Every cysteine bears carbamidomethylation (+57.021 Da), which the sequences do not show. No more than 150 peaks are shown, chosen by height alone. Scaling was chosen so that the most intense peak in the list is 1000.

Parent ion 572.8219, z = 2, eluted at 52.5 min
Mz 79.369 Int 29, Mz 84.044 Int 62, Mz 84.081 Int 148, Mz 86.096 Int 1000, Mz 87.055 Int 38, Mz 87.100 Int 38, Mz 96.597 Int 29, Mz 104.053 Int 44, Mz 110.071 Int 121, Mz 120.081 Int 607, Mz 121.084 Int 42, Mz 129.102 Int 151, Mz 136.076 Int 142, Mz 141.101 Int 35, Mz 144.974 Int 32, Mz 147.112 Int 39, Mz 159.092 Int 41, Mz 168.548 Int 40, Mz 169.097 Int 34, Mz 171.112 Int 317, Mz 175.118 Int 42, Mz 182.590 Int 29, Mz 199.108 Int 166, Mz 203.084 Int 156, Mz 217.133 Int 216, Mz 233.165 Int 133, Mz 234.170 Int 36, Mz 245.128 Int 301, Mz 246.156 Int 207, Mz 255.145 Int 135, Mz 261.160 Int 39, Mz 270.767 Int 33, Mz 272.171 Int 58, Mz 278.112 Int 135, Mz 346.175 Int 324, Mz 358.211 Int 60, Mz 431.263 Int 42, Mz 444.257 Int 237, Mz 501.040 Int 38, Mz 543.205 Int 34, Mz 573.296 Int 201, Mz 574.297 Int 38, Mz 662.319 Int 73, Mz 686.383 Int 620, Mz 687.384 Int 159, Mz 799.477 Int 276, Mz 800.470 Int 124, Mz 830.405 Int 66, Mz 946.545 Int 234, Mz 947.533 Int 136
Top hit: TPFILETAPR
Match probability: 0.99
Also possible: nothing close
Mods: none | Formula: C53H85N13O15 | Monoisotopic mass: 1143.6288 Da | Precursor mass error: +0.4 ppm | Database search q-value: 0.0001 | Protein: Tetraacyldisaccharide 4'-kinase (lpxK, A0A7Z6SRM5) | Position in protein: 67-76 | Species: Helicobacter pylori | Measured neutral mass: 1143.629 Da
Annotation: Imm-E-H2O = 84.044, Imm-L/I = 86.096, Imm-L/I iso1 = 87.100, Imm-F = 120.081, Imm-F iso1 = 121.084, int AP-CO = 141.101, int AP = 169.097, a2+ = 171.112, y1+ = 175.118, b2+ = 199.108, int PF-CO = 217.133, int FI-CO = 233.165, int FI-CO iso1 = 234.170, int PF = 245.128, y2-NH3+ = 255.145, int FI = 261.160, y2+ = 272.171, b3+ = 346.175, int PFI = 358.211, y4+ = 444.257, y6+ = 686.383, y6+ iso1 = 687.384, y7+ = 799.477, y8+ = 946.545

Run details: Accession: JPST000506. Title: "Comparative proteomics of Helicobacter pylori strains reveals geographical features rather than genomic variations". The sample: organism: Helicobacter pylori. Digestion of the proteins employed trypsin.